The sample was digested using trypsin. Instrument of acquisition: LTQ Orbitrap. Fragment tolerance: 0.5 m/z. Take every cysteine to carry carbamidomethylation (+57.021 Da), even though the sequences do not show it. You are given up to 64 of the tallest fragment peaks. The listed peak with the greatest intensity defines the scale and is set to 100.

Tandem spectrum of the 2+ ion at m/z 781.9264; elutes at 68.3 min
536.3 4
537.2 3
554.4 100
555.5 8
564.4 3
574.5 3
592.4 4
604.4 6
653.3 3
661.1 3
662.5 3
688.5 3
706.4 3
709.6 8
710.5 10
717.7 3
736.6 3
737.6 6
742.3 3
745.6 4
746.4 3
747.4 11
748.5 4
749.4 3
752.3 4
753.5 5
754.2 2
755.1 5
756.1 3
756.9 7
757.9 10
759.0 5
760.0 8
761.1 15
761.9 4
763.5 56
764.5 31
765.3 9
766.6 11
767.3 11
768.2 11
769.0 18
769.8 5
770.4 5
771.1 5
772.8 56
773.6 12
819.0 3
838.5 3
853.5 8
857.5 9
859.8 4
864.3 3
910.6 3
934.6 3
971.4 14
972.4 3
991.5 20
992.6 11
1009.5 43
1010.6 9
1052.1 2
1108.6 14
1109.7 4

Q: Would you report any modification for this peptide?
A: No, none to report.

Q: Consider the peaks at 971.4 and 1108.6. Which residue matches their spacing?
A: The difference is 137.2, which corresponds to histidine (H), residue mass 137.1.

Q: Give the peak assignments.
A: y5 = 554.4; y6 +V = 653.3; y7 +G = 710.5; y8 +F = 857.5; y9 +N = 971.4; y10 +H = 1108.6; b5 = 592.4; b6 +N = 706.4; b7 +F = 853.5; b8 +G = 910.6; b9 +V = 1009.5; y5-H2O = 536.3; b6-H2O = 688.5; b9-H2O = 991.5; a5 = 564.4; precursor-H2O^2 = 772.8; y5+i = 555.5; y9+i = 972.4; b9-H2O+i = 992.6; b9+i = 1010.6; y10+i = 1109.7

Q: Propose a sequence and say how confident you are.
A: ELLVHNFGVPPNAR
Posterior probability: 99%